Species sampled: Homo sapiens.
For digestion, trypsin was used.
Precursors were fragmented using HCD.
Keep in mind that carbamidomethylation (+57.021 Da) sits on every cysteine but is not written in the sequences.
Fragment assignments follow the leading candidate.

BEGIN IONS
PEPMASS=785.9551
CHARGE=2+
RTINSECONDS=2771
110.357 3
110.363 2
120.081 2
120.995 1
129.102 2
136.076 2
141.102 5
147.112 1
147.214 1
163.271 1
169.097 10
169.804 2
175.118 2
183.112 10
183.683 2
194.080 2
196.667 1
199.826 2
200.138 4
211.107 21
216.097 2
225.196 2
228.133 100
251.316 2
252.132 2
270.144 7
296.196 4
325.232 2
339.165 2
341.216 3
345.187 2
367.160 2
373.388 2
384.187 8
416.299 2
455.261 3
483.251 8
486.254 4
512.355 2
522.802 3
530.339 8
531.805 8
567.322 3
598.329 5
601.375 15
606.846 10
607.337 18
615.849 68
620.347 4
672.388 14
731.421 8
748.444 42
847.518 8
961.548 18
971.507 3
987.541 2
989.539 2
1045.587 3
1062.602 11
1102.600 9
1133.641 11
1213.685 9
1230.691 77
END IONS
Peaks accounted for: 120.081 [Imm-F], 129.102 [y1-H2O], 141.102 [internal-PA-CO], 147.112 [y1], 169.097 [internal-PA], 200.138 [a2], 211.107 [b2-NH3], 216.097 [internal-TN], 228.133 [b2], 252.132 [internal-PAT-H2O], 270.144 [internal-PAT], 341.216 [b3], 384.187 [internal-PATN], 416.299 [y3], 483.251 [internal-PATNV], 522.802 [y9-H2O++], 530.339 [y4], 531.805 [y9++], 567.322 [y10++], 601.375 [y5], 606.846 [y11-H2O++], 607.337 [y11-NH3++], 615.849 [y11++], 672.388 [y12++], 731.421 [y6-NH3], 748.444 [y6], 847.518 [y7], 961.548 [y8], 1062.602 [y9], 1133.641 [y10], 1230.691 [y11]
Proposed peptides:
1. LNIPATNVFANRLK | very high, 99%
Chemical formula: C71H119N21O19 | Matched intensity: 84% | Protein match: Phosphoserine phosphatase (PSPH, P78330) | Observed mass: 1569.896 Da | Residues whose order the peaks leave open: L1-N2, R12-L13